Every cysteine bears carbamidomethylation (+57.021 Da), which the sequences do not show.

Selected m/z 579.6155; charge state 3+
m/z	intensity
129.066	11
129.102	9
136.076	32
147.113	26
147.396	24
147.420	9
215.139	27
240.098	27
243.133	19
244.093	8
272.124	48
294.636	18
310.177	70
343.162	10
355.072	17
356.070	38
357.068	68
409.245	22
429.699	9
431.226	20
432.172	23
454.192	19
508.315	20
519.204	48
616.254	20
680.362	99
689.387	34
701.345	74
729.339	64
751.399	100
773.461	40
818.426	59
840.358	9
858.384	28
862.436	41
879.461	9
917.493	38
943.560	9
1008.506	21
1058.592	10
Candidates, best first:
1) YMHSPIEQAGDVVYK (99%)
Mods: none | Mass error: +0.4 ppm | Share of listed intensity explained: 67% | Bond coverage: 11 of 14 | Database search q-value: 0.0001 | Source protein: Nuclear pore complex protein Nup133 (LOC113492995, A0A7E5VE26) | Location: 39-53 | Taxon: Trichoplusia ni | Precursor neutral mass: 1735.825 Da | Order not fixed by the main ion series: Y1-H3, G10-D11
Explained peaks:
147.113,y1
310.177,y2
409.245,y3
508.315,y4
680.362,y6
751.399,y7
879.461,y8
1008.506,y9
432.172,b3
519.204,b4
616.254,b5
729.339,b6
858.384,b7
429.699,b7^2
129.102,y1-18
862.436,y8-17
431.226,y8-18^2
701.345,a6
129.066,internal AG
215.139,internal IE-28
243.133,internal IE
244.093,internal AGD
272.124,internal GDV
343.162,internal AGDV
136.076,imm(Y)

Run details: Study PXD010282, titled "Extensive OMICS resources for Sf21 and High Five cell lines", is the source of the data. The study's record names Spodoptera frugiperda and Trichoplusia ni. Sample details: strain: High Five; material: cells; extract: tryptic peptides, high pH reversed-phase prefractionated; method: MaxQuant Andromeda peak list, HCD FTMS. Proteins were digested with trypsin. Processing: isotope clusters collapsed and converted to charge 1; other peaks left as measured.